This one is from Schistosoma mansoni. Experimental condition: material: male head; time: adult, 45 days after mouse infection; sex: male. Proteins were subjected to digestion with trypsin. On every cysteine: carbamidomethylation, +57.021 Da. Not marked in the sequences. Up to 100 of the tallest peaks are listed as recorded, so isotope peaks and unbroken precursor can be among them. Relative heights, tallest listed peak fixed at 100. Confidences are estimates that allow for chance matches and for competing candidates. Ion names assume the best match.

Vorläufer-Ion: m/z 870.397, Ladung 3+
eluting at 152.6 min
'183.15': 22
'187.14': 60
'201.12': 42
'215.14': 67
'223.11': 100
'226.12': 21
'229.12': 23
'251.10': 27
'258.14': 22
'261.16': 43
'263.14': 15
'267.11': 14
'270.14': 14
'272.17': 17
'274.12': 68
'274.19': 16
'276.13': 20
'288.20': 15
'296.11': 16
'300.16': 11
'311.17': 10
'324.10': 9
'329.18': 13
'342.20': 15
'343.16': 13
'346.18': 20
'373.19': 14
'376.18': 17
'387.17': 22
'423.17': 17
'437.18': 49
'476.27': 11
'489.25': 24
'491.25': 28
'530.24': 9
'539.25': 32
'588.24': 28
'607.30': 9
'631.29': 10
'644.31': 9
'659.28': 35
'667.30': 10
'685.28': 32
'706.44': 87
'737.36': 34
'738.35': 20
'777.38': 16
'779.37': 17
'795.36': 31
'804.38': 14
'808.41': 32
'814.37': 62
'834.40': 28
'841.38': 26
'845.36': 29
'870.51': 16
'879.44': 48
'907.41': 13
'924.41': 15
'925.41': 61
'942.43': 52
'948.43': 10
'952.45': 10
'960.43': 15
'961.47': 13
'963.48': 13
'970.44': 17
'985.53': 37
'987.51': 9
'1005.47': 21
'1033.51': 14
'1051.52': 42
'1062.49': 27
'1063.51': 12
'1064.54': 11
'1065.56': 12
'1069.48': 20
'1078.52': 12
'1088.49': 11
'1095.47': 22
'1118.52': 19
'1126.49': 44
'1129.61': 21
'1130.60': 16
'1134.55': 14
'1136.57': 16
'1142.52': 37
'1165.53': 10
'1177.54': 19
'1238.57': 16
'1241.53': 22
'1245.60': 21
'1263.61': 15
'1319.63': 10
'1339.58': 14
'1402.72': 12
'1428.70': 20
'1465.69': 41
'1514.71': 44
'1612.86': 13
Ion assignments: 261.16 y2; 376.18 y3; 539.25 y4; 667.30 y5; 814.37 y6; 942.43 y7; 1514.71 y12; 841.38 y20^3; 251.10 b2; 437.18 b3; 1095.47 b9; 1339.58 b11; 925.41 y7-17; 223.11 a2; 311.17 internal QSI-18; 329.18 internal QSI; 373.19 internal PFQ
Candidates, best first:
* SYWASFSHEPFQSIQFQYDNK, 0.99
PTMs: none; Molecular formula: C122H161N29O36; Calculated monoisotopic mass: 2608.1659 Da; Bond coverage: 11 of 20; Protein: Antigen Sm21.7 (SM21.7, P32070); Location: 154-174; Neutral mass: 2608.169 Da; Cleavage: one end was not made by the enzyme